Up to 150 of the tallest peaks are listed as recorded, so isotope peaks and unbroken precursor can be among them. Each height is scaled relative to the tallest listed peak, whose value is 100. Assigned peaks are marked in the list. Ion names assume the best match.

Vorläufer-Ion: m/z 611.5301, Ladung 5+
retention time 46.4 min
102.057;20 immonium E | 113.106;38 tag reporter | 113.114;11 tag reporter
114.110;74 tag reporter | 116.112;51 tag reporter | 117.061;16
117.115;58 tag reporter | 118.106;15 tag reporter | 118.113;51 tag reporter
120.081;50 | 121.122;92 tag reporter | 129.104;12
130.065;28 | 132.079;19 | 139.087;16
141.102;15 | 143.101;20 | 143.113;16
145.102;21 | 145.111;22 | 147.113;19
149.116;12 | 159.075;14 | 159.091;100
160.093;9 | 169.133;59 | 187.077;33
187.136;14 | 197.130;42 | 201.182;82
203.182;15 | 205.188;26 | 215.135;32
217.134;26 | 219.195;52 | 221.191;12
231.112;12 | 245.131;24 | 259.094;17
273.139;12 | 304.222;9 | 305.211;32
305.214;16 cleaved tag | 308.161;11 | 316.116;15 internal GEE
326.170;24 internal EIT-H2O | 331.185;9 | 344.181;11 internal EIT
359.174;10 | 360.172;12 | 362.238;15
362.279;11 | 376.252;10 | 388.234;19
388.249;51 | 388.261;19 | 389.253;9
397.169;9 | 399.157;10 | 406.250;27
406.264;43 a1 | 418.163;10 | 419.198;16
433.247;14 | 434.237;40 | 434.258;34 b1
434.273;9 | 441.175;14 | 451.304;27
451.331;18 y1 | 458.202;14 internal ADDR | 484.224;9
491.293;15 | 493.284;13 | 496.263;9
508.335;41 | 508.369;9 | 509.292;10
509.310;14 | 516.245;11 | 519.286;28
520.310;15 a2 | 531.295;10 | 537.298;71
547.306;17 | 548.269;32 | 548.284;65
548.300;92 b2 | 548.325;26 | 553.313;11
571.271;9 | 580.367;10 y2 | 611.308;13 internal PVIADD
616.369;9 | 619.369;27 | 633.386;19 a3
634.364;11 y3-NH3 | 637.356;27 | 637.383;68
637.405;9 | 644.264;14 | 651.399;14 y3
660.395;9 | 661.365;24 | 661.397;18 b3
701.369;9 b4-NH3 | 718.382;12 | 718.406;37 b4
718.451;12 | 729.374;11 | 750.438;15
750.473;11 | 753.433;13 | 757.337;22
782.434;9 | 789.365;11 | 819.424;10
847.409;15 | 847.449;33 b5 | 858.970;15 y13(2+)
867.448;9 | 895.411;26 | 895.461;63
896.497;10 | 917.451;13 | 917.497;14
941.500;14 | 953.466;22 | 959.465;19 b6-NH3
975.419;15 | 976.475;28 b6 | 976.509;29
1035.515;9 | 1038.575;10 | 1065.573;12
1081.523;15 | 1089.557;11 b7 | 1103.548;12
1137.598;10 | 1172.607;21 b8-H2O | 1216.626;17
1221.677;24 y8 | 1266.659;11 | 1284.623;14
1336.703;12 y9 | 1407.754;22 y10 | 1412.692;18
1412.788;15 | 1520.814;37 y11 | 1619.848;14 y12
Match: (itraq8)-ENLGEEITFPVIADDRGELAEK(itraq8)
Certainty: confident
Alternative assignments: none found
Modified residues: an iTRAQ 8-plex tag on the N-terminus and an iTRAQ 8-plex tag on K22 | Error: -1.2 ppm | Bond coverage: 16 of 21 | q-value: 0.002 | From protein: Peroxiredoxin (TEU_09150, A0A097QVH8) | Protein positions: 87-108 | Taxon: Thermococcus eurythermalis | Measured neutral mass: 3052.614 Da

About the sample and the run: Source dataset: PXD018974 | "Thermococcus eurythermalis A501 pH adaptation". Sampled organism(s): Thermococcus eurythermalis. Experimental condition: strain: A501; material: cells; medium: Thermococcales rich medium; time: mid-exponential phase; mixed conditions: pH 4, pH 7 (control), pH 9; genome: CP008887-CP008888. Cleaved with trypsin. For these measurements the instrument was TripleTOF 5600.